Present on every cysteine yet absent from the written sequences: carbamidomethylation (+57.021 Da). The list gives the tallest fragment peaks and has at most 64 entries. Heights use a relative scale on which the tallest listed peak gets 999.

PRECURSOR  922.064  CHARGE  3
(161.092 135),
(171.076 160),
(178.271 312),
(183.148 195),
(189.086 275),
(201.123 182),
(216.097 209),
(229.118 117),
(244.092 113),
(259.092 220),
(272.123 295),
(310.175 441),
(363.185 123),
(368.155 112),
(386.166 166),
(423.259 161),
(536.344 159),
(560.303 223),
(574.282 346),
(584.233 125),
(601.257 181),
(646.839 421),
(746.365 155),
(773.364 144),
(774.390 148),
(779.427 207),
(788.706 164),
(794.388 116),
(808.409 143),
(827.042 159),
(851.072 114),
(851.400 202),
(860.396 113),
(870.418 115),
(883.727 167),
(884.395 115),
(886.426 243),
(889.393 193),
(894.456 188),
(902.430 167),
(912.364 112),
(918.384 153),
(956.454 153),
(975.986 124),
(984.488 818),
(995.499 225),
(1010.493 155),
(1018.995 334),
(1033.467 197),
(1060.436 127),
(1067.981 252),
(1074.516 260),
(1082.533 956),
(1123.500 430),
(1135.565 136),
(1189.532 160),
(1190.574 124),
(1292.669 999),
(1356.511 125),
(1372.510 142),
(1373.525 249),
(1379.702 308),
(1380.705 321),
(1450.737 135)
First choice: STTNQS(ph)PVS(ph)DHASPISTDQDLIYK
Confidence in the match: 95%
PTMs: phosphorylation on S6 and phosphorylation on S9
Chemical formula: C110H176N30O49P2
Monoisotopic mass: 2763.1678 Da
Bonds covered: 12 of 23
Precursor neutral mass: 2763.170 Da
Assigned peaks:
- 161.092: a2
- 171.076: b2-H2O
- 189.086: b2
- 201.123: internal IS
- 216.097: internal TN
- 229.118: internal DL
- 244.092: internal DQ
- 272.123: b3-H2O
- 310.175: y2
- 386.166: b4-H2O
- 423.259: y3
- 536.344: y4
- 601.257: b6-H3PO4
- 646.839: y11 2+
- 779.427: y6
- 886.426: y16-H3PO4 2+
- 889.393: precursor-H3PO4 3+
- 894.456: y7
- 984.488: y18-H3PO4 2+
- 995.499: y8
- 1033.467: y18 2+
- 1067.981: y19-H3PO4 2+
- 1082.533: y9
- 1292.669: y11
- 1379.702: y12
- 1380.705: y12 isotope
- 1450.737: y13

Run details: Organisms in this study: Saccharomyces cerevisiae and Homo sapiens. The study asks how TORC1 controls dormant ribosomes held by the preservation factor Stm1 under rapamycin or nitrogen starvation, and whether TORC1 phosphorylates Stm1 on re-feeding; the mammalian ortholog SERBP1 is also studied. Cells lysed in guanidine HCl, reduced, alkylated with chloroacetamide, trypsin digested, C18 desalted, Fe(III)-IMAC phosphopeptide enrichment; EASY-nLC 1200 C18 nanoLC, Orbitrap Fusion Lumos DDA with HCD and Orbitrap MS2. These spectra were measured on Orbitrap Fusion Lumos.